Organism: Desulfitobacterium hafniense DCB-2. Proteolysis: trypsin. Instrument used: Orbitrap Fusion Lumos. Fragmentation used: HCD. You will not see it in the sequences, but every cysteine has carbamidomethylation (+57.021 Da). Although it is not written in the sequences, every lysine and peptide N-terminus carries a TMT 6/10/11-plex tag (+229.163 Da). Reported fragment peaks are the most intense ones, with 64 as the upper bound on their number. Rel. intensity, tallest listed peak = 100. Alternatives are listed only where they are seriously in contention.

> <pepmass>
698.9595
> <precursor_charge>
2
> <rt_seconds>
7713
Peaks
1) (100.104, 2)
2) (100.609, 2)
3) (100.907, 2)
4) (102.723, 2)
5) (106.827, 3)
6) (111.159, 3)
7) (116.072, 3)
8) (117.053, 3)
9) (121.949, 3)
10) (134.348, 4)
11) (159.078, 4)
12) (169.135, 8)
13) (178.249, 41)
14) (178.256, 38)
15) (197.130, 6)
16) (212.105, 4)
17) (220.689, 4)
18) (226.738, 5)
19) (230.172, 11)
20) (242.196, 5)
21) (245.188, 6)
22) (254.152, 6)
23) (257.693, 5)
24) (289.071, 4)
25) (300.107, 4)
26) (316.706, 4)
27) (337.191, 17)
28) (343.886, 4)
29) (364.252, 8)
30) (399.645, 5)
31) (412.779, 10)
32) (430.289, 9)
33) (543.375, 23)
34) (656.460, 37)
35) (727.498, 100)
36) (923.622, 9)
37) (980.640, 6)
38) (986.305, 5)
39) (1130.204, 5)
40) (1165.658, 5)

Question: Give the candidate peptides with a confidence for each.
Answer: ISILAPVGTAIL
Assignment confidence: confident, 99%

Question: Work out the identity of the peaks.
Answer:
727.498,b5
656.460,b4
543.375,b3
230.172,cleaved tag
923.622,b7
430.289,b2
169.135,int. PV-CO
980.640,b8
197.130,int. PV
254.152,int. PVG
245.188,y2
159.078,int. GT

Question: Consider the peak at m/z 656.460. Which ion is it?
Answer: Peak m/z 656.460 -> b4: the first 4 residues (ISIL), charge 1+.

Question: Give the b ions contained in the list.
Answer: b2, b3, b4, b5, b7 and b8.

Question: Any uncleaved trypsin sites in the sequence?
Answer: Zero missed sites.